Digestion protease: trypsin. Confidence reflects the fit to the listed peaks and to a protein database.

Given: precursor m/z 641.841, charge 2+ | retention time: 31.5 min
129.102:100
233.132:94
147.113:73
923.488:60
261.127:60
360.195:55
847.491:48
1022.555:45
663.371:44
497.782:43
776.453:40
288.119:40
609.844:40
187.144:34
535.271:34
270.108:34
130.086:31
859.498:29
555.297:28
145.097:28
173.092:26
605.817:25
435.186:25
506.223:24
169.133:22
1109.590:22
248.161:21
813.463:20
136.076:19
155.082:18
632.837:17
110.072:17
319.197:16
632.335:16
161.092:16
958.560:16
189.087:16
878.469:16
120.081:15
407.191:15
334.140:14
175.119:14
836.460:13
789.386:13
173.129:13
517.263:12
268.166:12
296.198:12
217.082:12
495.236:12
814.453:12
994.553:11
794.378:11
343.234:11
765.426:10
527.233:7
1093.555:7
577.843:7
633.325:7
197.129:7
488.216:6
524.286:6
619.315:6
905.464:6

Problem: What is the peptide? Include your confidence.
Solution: M[+15.9949]LVSATEM[+15.9949]LKK (0.99)

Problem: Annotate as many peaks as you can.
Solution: y1+ +K (147.113), y6+ (765.426), y7+ +A (836.460), y8+ +S (923.488), y9+ +V (1022.555), b2+ +M[+15.9949]L (261.127), b3+ +V (360.195), b6+ +SAT (619.315), y1-H2O+ (129.102), y1-NH3+ (130.086), y9-CH4SO+ (958.560), b2-CH4SO+ (197.129), b3-CH4SO+ (296.198), a2+ (233.132), parent-CH4SO++ (609.844), parent-H2O++ (632.837), parent-NH3++ (633.325)